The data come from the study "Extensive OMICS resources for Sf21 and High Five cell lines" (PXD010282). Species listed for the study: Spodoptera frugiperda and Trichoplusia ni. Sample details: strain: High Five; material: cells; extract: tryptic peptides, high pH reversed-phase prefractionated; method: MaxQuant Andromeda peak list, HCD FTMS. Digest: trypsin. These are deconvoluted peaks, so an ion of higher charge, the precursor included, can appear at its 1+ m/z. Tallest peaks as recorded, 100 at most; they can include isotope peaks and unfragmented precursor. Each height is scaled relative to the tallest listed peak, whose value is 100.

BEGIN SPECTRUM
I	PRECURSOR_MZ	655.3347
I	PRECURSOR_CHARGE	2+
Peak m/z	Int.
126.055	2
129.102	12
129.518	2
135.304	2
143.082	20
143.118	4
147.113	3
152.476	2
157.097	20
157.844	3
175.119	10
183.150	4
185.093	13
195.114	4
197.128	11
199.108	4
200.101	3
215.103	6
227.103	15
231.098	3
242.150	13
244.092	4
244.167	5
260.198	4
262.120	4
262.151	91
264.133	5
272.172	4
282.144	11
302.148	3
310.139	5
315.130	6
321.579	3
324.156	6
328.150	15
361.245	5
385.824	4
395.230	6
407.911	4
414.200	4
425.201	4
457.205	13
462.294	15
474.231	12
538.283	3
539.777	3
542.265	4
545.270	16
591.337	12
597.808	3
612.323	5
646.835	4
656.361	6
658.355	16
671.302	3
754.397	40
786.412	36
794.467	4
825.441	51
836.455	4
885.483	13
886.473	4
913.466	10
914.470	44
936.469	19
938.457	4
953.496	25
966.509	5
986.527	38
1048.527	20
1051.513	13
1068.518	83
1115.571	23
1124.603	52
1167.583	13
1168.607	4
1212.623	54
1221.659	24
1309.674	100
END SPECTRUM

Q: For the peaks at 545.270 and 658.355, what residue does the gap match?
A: The observed gap, 113.085, agrees with the residue mass of leucine or isoleucine (L/I), 113.084.

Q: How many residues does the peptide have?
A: 12 residues in total.

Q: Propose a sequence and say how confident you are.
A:
  PPETVQLAPDSR (90%)

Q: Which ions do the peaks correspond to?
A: 1309.674 precursor, 262.151 y2, 1212.623 y11, 986.527 y9, 786.412 y7, 1115.571 y10, 1048.527 b10, 658.355 y6, 545.270 y5, 328.150 int. PET, 457.205 y4-NH3, 885.483 y8, 474.231 y4, 175.119 y1, 324.156 b3, 310.139 int. PET-H2O, 646.835 precursor-NH3^2, 836.455 b8, 425.201 b4, 195.114 b2, 597.808 y11-H2O^2

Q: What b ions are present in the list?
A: b2, b3, b4, b8 and b10.

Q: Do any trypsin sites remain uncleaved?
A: None present.

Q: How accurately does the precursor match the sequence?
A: Expected m/z 655.3410; deviation -9.6 ppm.

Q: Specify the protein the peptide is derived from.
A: Neural/ectodermal development factor IMP-L2-like (LOC113505608, A0A7E5WV81, Trichoplusia ni), residues 56 to 67.